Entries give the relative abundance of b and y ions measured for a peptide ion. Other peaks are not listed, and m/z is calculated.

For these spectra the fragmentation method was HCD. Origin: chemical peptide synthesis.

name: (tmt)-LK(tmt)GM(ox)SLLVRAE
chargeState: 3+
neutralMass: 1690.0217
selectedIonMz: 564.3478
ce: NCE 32
mz_array: [350.760,552.846,609.388,700.435,736.973]
intensity_array: [25,25,50,25,100]
ion: ["b2²⁺","b6²⁺","b7²⁺","y6","b9²⁺"]

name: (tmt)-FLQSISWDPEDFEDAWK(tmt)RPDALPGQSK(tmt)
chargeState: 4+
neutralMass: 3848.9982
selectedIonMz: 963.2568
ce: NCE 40
mz_array: [376.276,377.239,463.308,490.323,591.366,614.365,618.381,638.044,648.388,649.375,676.386,705.413,745.441,768.423,806.765,818.497,882.131,905.529,921.044,929.562,956.562,1014.076,1078.597,1091.609,1141.641,1152.131,1206.636,1209.645,1322.692,1547.758]
intensity_array: [59,53,24,53,10,5,71,28,17,9,11,96,100,14,8,34,54,52,7,40,40,9,12,7,17,14,73,18,27,6]
ion: ["y1","b1","y2","b2","y3","y12³⁺","b3","y13³⁺","y4","y10²⁺","y14³⁺","b4","y5","y16³⁺","y17³⁺","b5","y19³⁺","b6","y12²⁺","y7","y13²⁺","y14²⁺","y15²⁺","b7","y9","y16²⁺","b8","y17²⁺","y19²⁺","b11"]

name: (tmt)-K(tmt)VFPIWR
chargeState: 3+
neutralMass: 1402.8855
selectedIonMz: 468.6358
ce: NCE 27
mz_array: [175.119,286.171,294.218,343.752,361.198,417.286,465.812,474.282,522.354,571.335,615.394,718.404,817.472,833.565,1043.702]
intensity_array: [57,4,27,37,4,85,19,4,100,37,20,10,8,3,4]
ion: ["y1","y4²⁺","b1²⁺","b2²⁺","y2","b3²⁺","b4²⁺","y3","b5²⁺","y4","b6²⁺","y5","y6","b3","b5"]

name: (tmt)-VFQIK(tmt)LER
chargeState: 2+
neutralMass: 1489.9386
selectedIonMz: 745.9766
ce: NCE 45
mz_array: [175.119,304.162,329.239,417.246,476.307,537.857,604.366,717.450,774.503,887.588,1015.646,1074.708,1162.715]
intensity_array: [100,8,70,11,40,5,79,27,7,9,7,7,34]
ion: ["y1","y2","b1","y3","b2","b5²⁺","b3","b4","y4","y5","y6","b5","y7"]

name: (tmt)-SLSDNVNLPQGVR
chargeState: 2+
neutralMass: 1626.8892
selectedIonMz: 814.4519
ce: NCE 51
mz_array: [175.119,274.187,317.202,331.209,430.286,517.318,556.320,632.345,669.404,746.388,783.447,845.457,882.516,959.500,996.559]
intensity_array: [55,4,72,11,28,18,16,100,4,64,2,7,1,6,3]
ion: ["y1","y2","b1","y3","b2","b3","y5","b4","y6","b5","y7","b6","y8","b7","y9"]

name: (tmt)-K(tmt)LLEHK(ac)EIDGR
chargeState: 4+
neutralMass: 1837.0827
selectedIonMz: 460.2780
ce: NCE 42
mz_array: [175.119,232.140,294.218,347.167,350.760,360.571,407.302,417.273,448.733,460.251,471.823,540.352,587.428,589.294,700.512,759.400,813.596,942.639]
intensity_array: [12,100,16,21,37,2,39,1,2,19,63,17,7,24,4,9,5,9]
ion: ["y1","y2","b1²⁺","y3","b2²⁺","b5³⁺","b3²⁺","b6³⁺","y7²⁺","y4","b4²⁺","b5²⁺","b1","y5","b2","y6","b3","b4"]

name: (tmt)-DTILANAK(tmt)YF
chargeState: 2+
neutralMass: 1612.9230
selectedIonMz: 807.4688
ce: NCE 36
mz_array: [345.197,446.245,559.329,643.398,672.413,686.407,724.929,743.450,757.445,857.493,871.488,928.530,942.525,1055.609,1168.693,1269.740]
intensity_array: [66,80,100,92,99,41,36,71,39,64,50,47,78,63,21,27]
ion: ["b1","b2","b3","b8²⁺","b4","y3","b9²⁺","b5","y4","b6","y5","b7","y6","y7","y8","y9"]

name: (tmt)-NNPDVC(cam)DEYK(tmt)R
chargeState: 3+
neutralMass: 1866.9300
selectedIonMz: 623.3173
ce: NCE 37
mz_array: [175.119,344.213,348.224,412.745,458.256,470.258,550.274,555.309,599.808,657.321,670.336,695.440,705.848,762.869,769.404,824.483,847.416,929.435,939.510,1044.462,1099.540,1173.504,1198.609,1410.688]
intensity_array: [31,22,20,85,46,6,7,5,100,4,87,3,36,17,16,7,27,4,3,30,6,7,5,8]
ion: ["y1","b1","y3²⁺","y4²⁺","b2","y5²⁺","y6²⁺","b3","y7²⁺","y8²⁺","b4","y3","y9²⁺","y10²⁺","b5","y4","b10²⁺","b6","y5","b7","y6","b8","y7","y9"]

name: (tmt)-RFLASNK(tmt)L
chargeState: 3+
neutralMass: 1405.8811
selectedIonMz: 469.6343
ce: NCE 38
mz_array: [132.102,193.639,267.173,323.716,359.234,386.271,402.750,459.772,489.360,533.340,603.403,638.401,646.424,690.435,717.461,761.472,804.493,874.556,918.536,1021.624]
intensity_array: [24,68,35,32,21,29,19,35,100,22,72,6,15,87,12,40,7,9,28,7]
ion: ["y1","b1²⁺","b2²⁺","b3²⁺","b4²⁺","b1","b5²⁺","b6²⁺","y2","b2","y3","b7²⁺","b3","y4","b4","y5","b5","y6","b6","y7"]

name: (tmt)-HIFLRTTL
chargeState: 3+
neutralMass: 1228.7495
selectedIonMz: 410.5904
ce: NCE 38
mz_array: [132.102,184.118,314.194,367.229,448.787,480.313,490.298,603.382,627.382,740.466,750.451,863.535]
intensity_array: [5,14,2,100,3,17,19,25,4,1,29,2]
ion: ["y1","b1²⁺","b3²⁺","b1","b5²⁺","b2","y4","y5","b3","b4","y6","y7"]

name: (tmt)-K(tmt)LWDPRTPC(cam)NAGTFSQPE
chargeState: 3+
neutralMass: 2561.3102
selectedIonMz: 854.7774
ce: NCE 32
mz_array: [148.060,245.113,350.760,443.799,501.313,587.428,700.512,863.977,886.591,899.495,928.006,978.530,1001.618,1052.064,1095.580,1159.609,1561.706]
intensity_array: [6,100,2,2,59,6,3,2,2,2,2,6,64,3,5,9,1]
ion: ["y1","y2","b2²⁺","b3²⁺","b4²⁺","b1","b2","b10²⁺","b3","b11²⁺","b12²⁺","b13²⁺","b4","b14²⁺","b15²⁺","b16²⁺","y14"]

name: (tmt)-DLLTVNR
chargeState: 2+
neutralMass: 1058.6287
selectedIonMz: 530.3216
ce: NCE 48
mz_array: [175.119,289.162,345.197,388.230,458.281,489.278,571.365,602.362,672.413,715.446,771.481]
intensity_array: [73,10,100,7,95,12,69,7,28,27,2]
ion: ["y1","y2","b1","y3","b2","y4","b3","y5","b4","y6","b5"]